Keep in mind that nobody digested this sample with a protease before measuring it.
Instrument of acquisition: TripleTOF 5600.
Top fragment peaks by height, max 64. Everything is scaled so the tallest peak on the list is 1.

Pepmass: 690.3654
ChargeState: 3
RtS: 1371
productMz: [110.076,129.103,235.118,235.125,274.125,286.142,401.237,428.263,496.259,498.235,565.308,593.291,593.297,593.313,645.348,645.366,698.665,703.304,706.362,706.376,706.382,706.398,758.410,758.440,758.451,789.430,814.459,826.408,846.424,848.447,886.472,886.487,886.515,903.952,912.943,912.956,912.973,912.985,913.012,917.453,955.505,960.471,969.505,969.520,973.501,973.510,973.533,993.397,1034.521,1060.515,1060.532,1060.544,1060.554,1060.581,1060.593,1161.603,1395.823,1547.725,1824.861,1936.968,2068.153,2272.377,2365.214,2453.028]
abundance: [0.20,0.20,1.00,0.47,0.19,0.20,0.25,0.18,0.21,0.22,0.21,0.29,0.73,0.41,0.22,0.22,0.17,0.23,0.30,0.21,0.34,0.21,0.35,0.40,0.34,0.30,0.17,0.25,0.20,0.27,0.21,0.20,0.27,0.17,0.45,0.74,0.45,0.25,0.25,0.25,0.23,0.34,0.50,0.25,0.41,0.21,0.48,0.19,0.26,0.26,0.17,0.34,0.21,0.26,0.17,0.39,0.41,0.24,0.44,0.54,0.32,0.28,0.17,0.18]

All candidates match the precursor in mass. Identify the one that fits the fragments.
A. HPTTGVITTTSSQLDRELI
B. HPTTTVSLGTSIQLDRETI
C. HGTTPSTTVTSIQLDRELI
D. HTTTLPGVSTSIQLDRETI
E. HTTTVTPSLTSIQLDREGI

A, i.e. HPTTGVITTTSSQLDRELI.

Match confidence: 0.99
Peak annotations:
b(2)+	235.118
b(10)-H2O++	496.259
a(6)+	565.308
b(6)+	593.297
y(5)+	645.348
b(7)+	706.382
y(6)+	758.440
b(8)-H2O+	789.430
b(16)++	848.447
y(7)+	886.487
b(17)-H2O++	903.952
b(17)++	912.956
y(8)-H2O+	955.505
b(18)-H2O++	960.471
b(18)++	969.505
y(8)+	973.533
y(9)+	1060.554
y(10)+	1161.603